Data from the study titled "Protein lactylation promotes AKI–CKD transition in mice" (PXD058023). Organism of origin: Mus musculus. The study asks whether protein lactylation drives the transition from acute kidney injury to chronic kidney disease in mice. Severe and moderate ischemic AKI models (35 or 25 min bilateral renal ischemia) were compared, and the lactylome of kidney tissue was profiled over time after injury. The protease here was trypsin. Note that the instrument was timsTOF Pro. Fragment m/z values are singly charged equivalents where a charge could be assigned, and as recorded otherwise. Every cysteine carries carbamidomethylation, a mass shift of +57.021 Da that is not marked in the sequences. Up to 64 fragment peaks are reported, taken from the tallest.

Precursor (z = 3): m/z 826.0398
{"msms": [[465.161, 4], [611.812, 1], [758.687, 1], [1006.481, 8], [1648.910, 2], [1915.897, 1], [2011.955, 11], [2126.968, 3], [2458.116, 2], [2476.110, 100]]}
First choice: SDFDPGQDTYQHPPK[+114.0429]DSSGQR 35%
Assigned peaks: 465.161 [b4+], 611.812 [y10++], 758.687 [y19+++], 1006.481 [y17++], 2011.955 [y17+], 2126.968 [y18+], 2476.110 [precursor+]